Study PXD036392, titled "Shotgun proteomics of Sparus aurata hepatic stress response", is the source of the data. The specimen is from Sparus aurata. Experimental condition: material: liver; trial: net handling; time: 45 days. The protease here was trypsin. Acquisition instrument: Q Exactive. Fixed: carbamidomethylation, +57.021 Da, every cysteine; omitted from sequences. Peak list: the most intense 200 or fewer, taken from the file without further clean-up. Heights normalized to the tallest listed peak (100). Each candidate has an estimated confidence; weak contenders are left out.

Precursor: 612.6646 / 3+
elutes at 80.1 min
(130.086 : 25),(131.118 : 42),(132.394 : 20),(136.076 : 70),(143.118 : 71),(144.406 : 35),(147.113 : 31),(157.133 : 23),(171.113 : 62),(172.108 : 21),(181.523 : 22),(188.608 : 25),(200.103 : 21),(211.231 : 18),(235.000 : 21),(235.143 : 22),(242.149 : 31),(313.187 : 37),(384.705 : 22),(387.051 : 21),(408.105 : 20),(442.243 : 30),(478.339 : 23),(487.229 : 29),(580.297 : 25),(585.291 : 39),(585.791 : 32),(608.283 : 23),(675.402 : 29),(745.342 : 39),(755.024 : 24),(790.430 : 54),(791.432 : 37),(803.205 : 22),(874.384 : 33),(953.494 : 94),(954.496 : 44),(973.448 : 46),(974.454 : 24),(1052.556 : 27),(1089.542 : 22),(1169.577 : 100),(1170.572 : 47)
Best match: LQQALLPVVEHSVCSR, probability 90%
Mods: only the fixed ones; Error: -0.2 ppm; Bond coverage: 6 of 15; Protein: Proproteinase E-like (LOC115590847, A0A671WFH4); Protein positions: 175-190; Neutral mass: 1834.972 Da; Order not shown by the fragments: L1-Q2, Q3-L6, P7-V8, S12-R16
What each peak is: 242.149 b2, 313.187 QAL internal, 487.229 y8++, 585.291 y10++, 585.791 y10++ iso1, 608.283 y5, 745.342 y6, 874.384 y7, 973.448 y8, 974.454 y8 iso1, 1169.577 y10, 1170.572 y10 iso1